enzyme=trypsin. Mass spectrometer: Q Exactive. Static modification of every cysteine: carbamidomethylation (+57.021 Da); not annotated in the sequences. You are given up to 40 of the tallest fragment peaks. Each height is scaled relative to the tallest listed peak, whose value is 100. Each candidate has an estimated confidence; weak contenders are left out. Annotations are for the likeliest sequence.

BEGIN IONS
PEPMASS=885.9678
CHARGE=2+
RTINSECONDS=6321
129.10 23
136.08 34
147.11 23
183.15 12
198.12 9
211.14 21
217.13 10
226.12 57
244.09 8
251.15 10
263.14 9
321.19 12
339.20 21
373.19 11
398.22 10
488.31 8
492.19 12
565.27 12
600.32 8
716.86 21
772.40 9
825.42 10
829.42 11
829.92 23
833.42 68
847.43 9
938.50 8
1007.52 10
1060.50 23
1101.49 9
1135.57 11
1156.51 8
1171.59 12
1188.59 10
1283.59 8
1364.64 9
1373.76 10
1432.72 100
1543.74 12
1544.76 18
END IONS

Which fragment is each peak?
129.10: y(1)-18; 147.11: y(1); 183.15: a(2); 198.12: internal-PQ-28; 211.14: b(2); 226.12: internal-PQ; 244.09: internal-QD; 321.19: b(3)-18; 339.20: b(3); 373.19: internal-QPF; 488.31: y(4); 716.86: y(12)^2; 825.42: b(7); 829.42: y(14)^2; 833.42: y(7); 938.50: b(8); 1171.59: y(10)-17; 1188.59: y(10); 1432.72: y(12); 1543.74: y(13)-17

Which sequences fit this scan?
IPQPFQNIGCQDLLK - 0.99

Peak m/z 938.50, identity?
The identity of the m/z 938.50 peak is b(8): the first 8 residues (IPQPFQNI), charge 1+.